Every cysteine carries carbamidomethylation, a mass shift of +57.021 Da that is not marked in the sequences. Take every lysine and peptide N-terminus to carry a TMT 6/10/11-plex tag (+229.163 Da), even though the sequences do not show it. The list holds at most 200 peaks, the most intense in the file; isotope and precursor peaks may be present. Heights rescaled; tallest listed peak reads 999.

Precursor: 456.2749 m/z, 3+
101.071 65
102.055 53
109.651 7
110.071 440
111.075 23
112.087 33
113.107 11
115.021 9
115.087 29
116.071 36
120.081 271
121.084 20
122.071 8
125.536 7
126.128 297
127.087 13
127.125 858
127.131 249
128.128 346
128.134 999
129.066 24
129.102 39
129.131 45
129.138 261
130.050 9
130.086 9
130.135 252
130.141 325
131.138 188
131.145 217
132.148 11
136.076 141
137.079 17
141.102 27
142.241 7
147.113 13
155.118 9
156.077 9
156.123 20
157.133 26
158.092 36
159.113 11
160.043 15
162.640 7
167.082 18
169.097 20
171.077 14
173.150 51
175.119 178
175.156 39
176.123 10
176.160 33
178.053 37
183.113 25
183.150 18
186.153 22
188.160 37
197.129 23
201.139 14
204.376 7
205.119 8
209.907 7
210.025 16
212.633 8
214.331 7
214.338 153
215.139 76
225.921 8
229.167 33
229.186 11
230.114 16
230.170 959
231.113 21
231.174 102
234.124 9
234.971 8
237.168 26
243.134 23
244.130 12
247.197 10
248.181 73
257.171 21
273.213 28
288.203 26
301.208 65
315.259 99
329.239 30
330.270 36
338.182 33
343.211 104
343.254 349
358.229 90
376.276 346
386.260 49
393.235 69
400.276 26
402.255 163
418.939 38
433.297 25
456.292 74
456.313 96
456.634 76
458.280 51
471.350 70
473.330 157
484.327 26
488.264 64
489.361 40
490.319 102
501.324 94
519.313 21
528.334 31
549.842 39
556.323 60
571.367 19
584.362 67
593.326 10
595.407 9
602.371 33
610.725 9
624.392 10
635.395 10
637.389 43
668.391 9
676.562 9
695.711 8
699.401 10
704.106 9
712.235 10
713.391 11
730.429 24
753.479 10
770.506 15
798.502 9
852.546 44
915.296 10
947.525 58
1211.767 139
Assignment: ATVTQFNK
Match confidence: 0.99
PTMs: only the fixed ones | Calculated mass: 1365.8022 Da | Precursor mass error: +0.5 ppm | Bonds covered: 7 of 7 | Protein match: Ral guanine nucleotide dissociation stimulator-like 2 (RGL2, O15211) | Measured neutral mass: 1365.803 Da
Identified fragments:
101.071 → imm. Q
120.081 → imm. F
121.084 → imm. F isotope
126.128 → reporter ion
127.125 → reporter ion
127.131 → reporter ion
128.128 → reporter ion
128.134 → reporter ion
129.131 → reporter ion
129.138 → reporter ion
130.135 → reporter ion
130.141 → reporter ion
131.138 → reporter ion
131.145 → reporter ion
132.148 → reporter ion isotope
230.170 → cleaved tag
231.174 → cleaved tag isotope
273.213 → a1+
301.208 → b1+
376.276 → y1+
402.255 → b2+
473.330 → a3+
490.319 → y2+
501.324 → b3+
584.362 → b4-H2O+
602.371 → b4+
637.389 → y3+
730.429 → b5+

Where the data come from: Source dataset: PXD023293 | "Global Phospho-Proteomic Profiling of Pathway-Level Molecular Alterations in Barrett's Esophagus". Sampled organism(s): Homo sapiens. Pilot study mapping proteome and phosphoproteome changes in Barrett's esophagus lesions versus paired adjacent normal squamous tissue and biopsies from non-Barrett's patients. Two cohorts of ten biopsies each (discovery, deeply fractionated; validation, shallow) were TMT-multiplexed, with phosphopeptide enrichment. Sample details: material: esophageal biopsy; multiplexed: Barrett's esophagus, paired adjacent normal and non-Barrett's control biopsies. Protein cleavage by trypsin. These spectra were measured on Q Exactive HF-X. Note that fragments of known charge are reported as if singly charged.